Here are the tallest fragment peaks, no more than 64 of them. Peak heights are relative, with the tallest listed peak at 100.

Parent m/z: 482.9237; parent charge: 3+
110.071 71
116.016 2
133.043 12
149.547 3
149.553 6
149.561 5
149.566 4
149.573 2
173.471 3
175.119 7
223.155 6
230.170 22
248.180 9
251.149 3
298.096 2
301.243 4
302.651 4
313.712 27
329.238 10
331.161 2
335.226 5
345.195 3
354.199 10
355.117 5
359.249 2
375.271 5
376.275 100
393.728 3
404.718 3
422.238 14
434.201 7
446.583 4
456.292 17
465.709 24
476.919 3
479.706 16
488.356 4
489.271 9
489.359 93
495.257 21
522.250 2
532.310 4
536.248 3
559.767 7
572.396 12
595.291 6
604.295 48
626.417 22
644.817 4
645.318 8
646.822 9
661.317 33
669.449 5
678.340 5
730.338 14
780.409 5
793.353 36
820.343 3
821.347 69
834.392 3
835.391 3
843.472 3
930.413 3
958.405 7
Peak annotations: [(376.28, "y1 +K[TMT6plex]"), (489.36, "y2 +I"), (626.42, "y3 +H"), (313.71, "y3 2+"), (393.73, "y4 2+ +C[Carbamidomethyl]"), (843.47, "y5 +G"), (422.24, "y5 2+"), (559.77, "y7 2+ +C[Carbamidomethyl]D"), (329.24, "b1 +[TMT6plex]-V"), (489.27, "b2 +C[Carbamidomethyl]"), (604.30, "b3 +D"), (661.32, "b4 +G"), (821.35, "b5 +C[Carbamidomethyl]"), (958.41, "b6 +H"), (479.71, "b6 2+"), (536.25, "b7 2+ +I"), (359.25, "y1-NH3"), (301.24, "a1"), (793.35, "a5"), (930.41, "a6"), (476.92, "precursor-H2O 3+"), (223.16, "int HI-CO"), (251.15, "int HI"), (298.10, "int C[Carbamidomethyl]H"), (355.12, "int GC[Carbamidomethyl]H"), (110.07, "H immonium"), (133.04, "C(cam) immonium"), (230.17, "cleaved tag")]
Leading candidate: [TMT6plex]-VC[Carbamidomethyl]DGC[Carbamidomethyl]HIK[TMT6plex]
Conf.: 99%
Next best: none
Modifications: a TMT 6/10/11-plex tag on the N-terminus, carbamidomethylation on C2, carbamidomethylation on C5 and a TMT 6/10/11-plex tag on K8 | Monoisotopic mass: 1445.7525 Da | Taxon: Chaetomium thermophilum | Residues whose order the peaks leave open: none

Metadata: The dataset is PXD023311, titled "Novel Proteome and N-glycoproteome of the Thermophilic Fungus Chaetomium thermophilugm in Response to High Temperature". Taxon: Thermochaetoides thermophila. Proteolytic enzyme: trypsin. The spectra come from Q Exactive Plus, and fragmentation was by HCD.